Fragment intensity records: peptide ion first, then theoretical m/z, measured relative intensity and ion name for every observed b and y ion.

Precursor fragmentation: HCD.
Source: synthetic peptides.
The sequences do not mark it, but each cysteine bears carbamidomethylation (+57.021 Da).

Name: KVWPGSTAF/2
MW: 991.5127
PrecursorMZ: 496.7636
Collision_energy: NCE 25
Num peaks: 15
166.086 100 y1
228.171 3 b2
237.123 21 y2
284.666 1 b5++
338.171 2 y3
378.706 2 b7++
414.250 53 b3
482.225 3 y5
511.303 2 b4
568.324 5 b5
579.277 84 y6
655.356 9 b6
756.404 37 b7
765.357 9 y7
827.441 75 b8

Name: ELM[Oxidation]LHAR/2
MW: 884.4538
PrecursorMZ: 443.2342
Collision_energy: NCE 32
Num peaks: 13
175.119 33 y1
243.134 13 b2
246.156 63 y2
248.653 9 y4++
322.171 28 y5++
378.713 16 y6++
383.215 100 y3
390.169 10 b3
496.299 80 y4
640.312 1 b5
643.334 38 y5
711.349 1 b6
756.419 3 y6

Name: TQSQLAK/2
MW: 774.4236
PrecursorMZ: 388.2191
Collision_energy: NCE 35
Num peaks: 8
147.113 100 y1
218.150 82 y2
230.114 32 b2
317.146 2 b3
331.234 51 y3
459.293 7 y4
546.325 78 y5
674.383 4 y6

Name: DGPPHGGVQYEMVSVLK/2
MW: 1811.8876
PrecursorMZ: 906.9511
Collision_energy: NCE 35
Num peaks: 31
147.113 85 y1
260.197 100 y2
270.108 35 b3
359.265 22 y3
367.161 7 b4
423.199 7 b9++
446.297 61 y4
504.220 26 b5
504.730 23 b10++
545.366 13 y5
561.242 26 b6
569.252 73 b11++
618.263 14 b7
634.772 32 b12++
676.406 15 y6
717.331 17 b8
723.874 20 y13++
772.401 8 y14++
805.449 10 y7
820.927 39 y15++
845.390 38 b9
849.438 59 y16++
968.512 11 y8
1008.453 17 b10
1096.571 15 y9
1137.496 45 b11
1195.639 10 y10
1268.536 23 b12
1309.682 24 y12
1367.605 11 b13
1543.794 9 y14

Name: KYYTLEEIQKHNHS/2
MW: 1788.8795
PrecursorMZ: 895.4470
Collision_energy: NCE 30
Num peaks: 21
243.109 59 y2
292.166 19 b2
357.152 57 y3
455.229 32 b3
494.211 63 y4
622.306 38 y5
749.868 68 y12++
750.364 51 y6
774.396 9 b12++
798.403 19 b6
831.400 54 y13++
842.926 100 b13++
863.448 32 y7
927.446 27 b7
992.491 38 y8
1040.530 26 b8
1121.533 49 y9
1168.589 18 b9
1234.617 29 y10
1296.683 17 b10
1335.665 32 y11

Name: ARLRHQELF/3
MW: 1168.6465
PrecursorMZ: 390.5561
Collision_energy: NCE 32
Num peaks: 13
166.086 26 y1
228.146 1 b2
249.169 1 b4++
279.170 1 y2
317.698 15 b5++
381.728 22 b6++
415.219 2 y6++
446.249 100 b7++
497.331 4 b4
502.791 9 b8++
634.390 1 b5
762.448 1 b6
891.491 1 b7

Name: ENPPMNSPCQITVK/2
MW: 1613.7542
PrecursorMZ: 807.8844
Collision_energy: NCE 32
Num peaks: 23
147.113 7 y1
244.093 12 b2
246.181 5 y2
341.146 1 b3
347.229 8 y3
423.231 1 y7++
438.198 1 b4
460.313 2 y4
466.747 1 y8++
569.239 1 b5
588.372 1 y5
589.289 1 y10++
637.815 11 y11++
683.282 1 b6
686.342 100 y12++
748.402 1 y6
770.314 1 b7
845.455 12 y7
932.487 6 y8
1046.530 7 y9
1177.570 4 y10
1274.623 11 y11
1371.676 3 y12

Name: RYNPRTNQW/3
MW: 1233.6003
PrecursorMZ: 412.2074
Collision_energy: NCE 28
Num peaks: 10
205.097 20 y1
217.611 1 b3++
320.172 4 b2
333.156 1 y2
344.188 15 b5++
394.712 6 b6++
434.215 12 b3
451.733 89 b7++
515.763 100 b8++
902.459 1 b7

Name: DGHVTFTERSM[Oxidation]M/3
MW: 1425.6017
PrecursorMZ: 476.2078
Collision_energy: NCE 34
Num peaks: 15
150.058 45 y1
173.056 3 b2
255.619 3 b5++
297.094 3 y2
310.115 100 b3
379.677 3 b7++
409.183 44 b4
510.231 52 b5
522.249 21 b9++
540.227 22 y4
565.765 33 b10++
639.283 31 b11++
657.299 15 b6
669.269 45 y5
770.317 33 y6

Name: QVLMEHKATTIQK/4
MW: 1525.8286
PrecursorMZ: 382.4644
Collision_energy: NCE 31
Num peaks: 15
138.089 25 y2++
147.113 100 y1
228.134 6 b2
275.171 45 y2
341.218 6 b3
388.255 23 y3
433.731 7 b7++
463.775 45 y8++
489.303 18 y4
528.296 14 y9++
590.351 20 y5
593.816 24 y10++
661.388 34 y6
789.483 25 y7
866.455 5 b7